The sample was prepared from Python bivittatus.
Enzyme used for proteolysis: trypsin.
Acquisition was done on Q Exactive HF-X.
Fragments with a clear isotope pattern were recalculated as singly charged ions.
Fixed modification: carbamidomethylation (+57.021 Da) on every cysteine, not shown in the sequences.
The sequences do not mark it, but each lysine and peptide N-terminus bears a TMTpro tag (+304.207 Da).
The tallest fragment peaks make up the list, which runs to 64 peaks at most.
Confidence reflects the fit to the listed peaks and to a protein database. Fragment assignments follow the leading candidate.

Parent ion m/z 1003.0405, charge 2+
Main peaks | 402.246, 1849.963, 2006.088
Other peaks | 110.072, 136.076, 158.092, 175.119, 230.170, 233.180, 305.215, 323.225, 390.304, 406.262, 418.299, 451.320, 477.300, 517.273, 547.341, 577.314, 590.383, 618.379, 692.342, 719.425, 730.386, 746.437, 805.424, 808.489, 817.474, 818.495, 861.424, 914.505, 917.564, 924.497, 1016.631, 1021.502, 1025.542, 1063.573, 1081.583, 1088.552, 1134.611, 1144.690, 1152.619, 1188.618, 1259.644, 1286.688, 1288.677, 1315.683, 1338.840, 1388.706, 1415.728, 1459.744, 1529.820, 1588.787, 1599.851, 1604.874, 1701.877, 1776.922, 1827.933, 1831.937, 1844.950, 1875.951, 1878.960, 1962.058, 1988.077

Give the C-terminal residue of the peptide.
Arginine (R).

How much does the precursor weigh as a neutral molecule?
The m/z less the proton mass (1.00728), all multiplied by 2, is 2004.066 Da.

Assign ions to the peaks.
175.119 (y1 +R), 577.314 (y5), 924.497 (y8 +AYL), 1025.542 (y9 +T), 1188.618 (y10 +Y), 1259.644 (y11 +A), 418.299 (b1 +L), 547.341 (b2 +E), 618.379 (b3 +A), 746.437 (b4 +Q), 817.474 (b5 +A), 1081.583 (b7 +YT), 1152.619 (b8 +A), 1315.683 (b9 +Y), 1529.820 (b11 +LT), 158.092 (y1-NH3), 1063.573 (b7-H2O), 1134.611 (b8-H2O), 390.304 (a1), 590.383 (a3), 136.076 (imm(Y)), 305.215 (tag ion)

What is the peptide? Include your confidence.
LEAQAYTAYLTGMLR
Chance of being right: 99%